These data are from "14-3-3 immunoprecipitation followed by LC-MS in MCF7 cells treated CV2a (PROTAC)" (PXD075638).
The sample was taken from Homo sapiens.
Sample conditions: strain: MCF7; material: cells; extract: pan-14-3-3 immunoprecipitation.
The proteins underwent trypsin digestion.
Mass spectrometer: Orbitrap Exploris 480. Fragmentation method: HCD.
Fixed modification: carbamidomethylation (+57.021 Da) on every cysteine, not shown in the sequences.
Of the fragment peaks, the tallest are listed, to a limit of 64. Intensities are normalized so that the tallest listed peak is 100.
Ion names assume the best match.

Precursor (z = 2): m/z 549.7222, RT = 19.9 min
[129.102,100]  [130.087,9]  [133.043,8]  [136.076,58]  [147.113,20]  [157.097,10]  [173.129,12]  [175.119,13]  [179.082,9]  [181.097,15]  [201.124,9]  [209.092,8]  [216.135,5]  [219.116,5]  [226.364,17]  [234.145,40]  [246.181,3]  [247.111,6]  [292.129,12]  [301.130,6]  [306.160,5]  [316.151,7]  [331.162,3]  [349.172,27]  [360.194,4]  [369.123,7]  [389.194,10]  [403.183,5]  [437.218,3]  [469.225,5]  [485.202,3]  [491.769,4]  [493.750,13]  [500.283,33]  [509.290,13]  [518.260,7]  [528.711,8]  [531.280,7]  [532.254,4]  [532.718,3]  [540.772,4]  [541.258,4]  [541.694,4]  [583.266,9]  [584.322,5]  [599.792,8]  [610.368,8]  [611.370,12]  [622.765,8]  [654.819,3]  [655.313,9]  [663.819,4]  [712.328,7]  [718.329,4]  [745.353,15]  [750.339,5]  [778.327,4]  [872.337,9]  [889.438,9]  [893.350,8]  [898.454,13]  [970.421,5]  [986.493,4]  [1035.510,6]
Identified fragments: 133.043 = immonium C(cam); 136.076 = immonium Y; 175.119 = y1; 209.092 = b2-18; 306.160 = y2; 369.123 = b3-18; 469.225 = y3; 485.202 = y7^2; 583.266 = y4; 872.337 = y6
Best candidate: EPCENYMR
Assignment confidence: confident, 99%
PTMs: only the fixed ones
Elemental formula: C44H67N13O16S2
Precursor mass error: +2.6 ppm
Intensity explained: 18%
From protein: Cadherin EGF LAG seven-pass G-type receptor 2 (CELSR2, Q9HCU4)
Position in protein: 1235-1242
Protein's organism: Homo sapiens
Neutral mass: 1097.430 Da
Order not shown by the fragments: C3-E4